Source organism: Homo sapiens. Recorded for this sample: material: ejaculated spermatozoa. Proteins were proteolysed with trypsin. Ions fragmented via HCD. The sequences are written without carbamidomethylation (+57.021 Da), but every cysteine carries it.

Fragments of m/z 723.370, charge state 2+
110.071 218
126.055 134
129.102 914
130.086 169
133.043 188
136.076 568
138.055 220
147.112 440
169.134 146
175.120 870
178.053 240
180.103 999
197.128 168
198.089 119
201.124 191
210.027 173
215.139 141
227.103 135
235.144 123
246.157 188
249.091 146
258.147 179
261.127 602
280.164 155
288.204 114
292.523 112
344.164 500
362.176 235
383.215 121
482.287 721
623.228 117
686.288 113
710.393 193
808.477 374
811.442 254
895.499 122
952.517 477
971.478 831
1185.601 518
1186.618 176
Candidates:
  IM[+15.9949]TICTIDVHAR	fairly high, 90%
Mods: oxidation on M2
Formula: C60H104N18O19S2
Calculated mass: 1444.7167 Da
Fragment assignments: 110.071 (imm(H)) | 133.043 (imm(C(cam))) | 175.120 (y1) | 197.128 (b2-CH4SO) | 215.139 (int TI) | 246.157 (y2) | 249.091 (int M[+15.9949]T) | 261.127 (b2) | 344.164 (b3-H2O) | 362.176 (b3) | 383.215 (y3) | 482.287 (y4) | 710.393 (y6) | 811.442 (y7) | 971.478 (y8) | 1185.601 (y10)